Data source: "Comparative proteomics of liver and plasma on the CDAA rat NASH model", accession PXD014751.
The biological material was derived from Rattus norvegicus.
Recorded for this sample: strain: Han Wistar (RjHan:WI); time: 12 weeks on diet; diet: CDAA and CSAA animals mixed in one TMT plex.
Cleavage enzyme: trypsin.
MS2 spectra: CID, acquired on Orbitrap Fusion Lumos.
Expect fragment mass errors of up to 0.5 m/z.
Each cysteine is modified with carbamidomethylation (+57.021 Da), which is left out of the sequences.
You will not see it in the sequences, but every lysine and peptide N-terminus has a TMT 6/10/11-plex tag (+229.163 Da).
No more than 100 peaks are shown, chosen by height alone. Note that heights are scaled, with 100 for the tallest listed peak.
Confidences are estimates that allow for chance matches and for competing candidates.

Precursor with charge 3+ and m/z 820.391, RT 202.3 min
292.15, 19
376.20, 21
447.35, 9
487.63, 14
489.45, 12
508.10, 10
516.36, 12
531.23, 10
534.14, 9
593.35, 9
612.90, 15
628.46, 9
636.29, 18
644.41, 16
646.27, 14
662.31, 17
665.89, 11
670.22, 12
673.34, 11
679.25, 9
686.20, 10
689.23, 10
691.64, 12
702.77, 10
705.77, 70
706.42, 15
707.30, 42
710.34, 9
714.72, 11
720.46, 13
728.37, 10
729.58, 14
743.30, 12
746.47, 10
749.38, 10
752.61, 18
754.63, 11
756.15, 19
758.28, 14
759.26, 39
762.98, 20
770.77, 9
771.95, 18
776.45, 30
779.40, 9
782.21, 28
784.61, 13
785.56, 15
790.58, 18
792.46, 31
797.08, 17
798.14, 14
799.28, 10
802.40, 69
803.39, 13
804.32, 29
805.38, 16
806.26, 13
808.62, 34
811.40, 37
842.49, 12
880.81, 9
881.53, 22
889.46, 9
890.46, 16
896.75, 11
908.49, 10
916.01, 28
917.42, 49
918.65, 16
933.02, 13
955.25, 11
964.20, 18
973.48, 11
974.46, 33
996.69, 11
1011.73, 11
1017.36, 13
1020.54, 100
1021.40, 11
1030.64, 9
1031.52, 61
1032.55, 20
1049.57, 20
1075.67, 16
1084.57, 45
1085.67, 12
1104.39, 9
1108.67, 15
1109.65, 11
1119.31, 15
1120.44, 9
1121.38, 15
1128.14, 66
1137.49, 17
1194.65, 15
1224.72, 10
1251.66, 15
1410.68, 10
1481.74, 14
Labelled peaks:
y2	292.15
b4	644.41
b12 2+	705.77
y6	776.45
b5	804.32
b5 M+1	805.38
b14 2+	842.49
y7	889.46
b6	917.42
b16 2+	964.20
b7	974.46
b17 2+	1020.54
b8	1031.52
b8 M+1	1032.55
y8	1049.57
b18-H2O 2+	1075.67
b18 2+	1084.57
b19 2+	1128.14
b12	1410.68
Match: QQSACIGGPPNACLDQLQSW
Confidence: 99%
Calculated mass: 2458.1572 Da
Share of listed intensity explained: 34%
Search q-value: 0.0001
Precursor neutral mass: 2458.151 Da
Specificity: one end was not made by the enzyme